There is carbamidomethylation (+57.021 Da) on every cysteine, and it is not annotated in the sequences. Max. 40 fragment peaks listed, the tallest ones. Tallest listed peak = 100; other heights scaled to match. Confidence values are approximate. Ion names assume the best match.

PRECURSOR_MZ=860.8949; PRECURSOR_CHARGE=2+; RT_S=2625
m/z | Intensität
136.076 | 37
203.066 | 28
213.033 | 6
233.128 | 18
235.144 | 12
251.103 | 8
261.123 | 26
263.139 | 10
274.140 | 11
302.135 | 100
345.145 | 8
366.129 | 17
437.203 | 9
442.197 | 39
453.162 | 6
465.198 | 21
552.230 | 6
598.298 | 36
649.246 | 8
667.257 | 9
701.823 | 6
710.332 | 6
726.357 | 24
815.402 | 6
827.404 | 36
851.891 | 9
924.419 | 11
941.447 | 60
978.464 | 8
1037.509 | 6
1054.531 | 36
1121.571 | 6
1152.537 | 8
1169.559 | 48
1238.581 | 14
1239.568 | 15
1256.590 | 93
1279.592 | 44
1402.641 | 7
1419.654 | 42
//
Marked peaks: 345.15 (y2 +YY), 442.20 (y3 +P), 598.30 (y4 +R), 726.36 (y5 +Q), 827.40 (y6 +T), 941.45 (y7 +N), 1054.53 (y8 +L), 1169.56 (y9 +D), 1256.59 (y10 +S), 1419.65 (y11 +Y), 710.33 (y11++), 203.07 (b2 +SD), 302.14 (b3 +V), 465.20 (b4 +Y), 552.23 (b5 +S), 667.26 (b6 +D), 1279.59 (b11), 924.42 (y7-NH3), 1037.51 (y8-NH3), 1152.54 (y9-NH3), 1238.58 (y10-H2O), 1239.57 (y10-NH3), 701.82 (y11-NH3++), 649.25 (b6-H2O), 274.14 (a3), 437.20 (a4), 851.89 (p-H2O++), 233.13 (int. PY-CO), 235.14 (int. VY-CO), 251.10 (int. YS), 261.12 (int. PY), 263.14 (int. VY), 366.13 (int. YSD), 136.08 (imm Y)
Hits: {"SDVYSDLNTQRPYY": 0.99}
Elemental formula: C76H109N19O27 | Monoisotopic mass: 1719.7740 Da | Precursor error: +0.7 ppm | Bonds covered: 11 of 13 | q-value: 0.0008 | Order not fixed by the main ion series: S1-D2

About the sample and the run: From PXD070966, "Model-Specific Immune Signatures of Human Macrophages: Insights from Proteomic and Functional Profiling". Organism of origin: Homo sapiens. The study compares the proteomes of primary human blood monocyte-derived macrophages with the macrophage-like cell line models THP-1 and BLaER1. Cells were left untreated or stimulated with IFN-gamma or IL-4 for 6, 24 or 48 hours and analysed by label-free proteomics alongside metabolic assays. These runs are primary macrophages from one donor, IFN-gamma-stimulated or untreated at 48 hours. Sample details: material: PBMC-derived macrophages; treatment: IFN-gamma; dose: 10 ng/mL; time: 48 h; medium: RPMI-1640 with 5% human serum and M-CSF. The proteins were cleaved with trypsin. How were the spectra acquired? On Orbitrap Exploris 480, using HCD.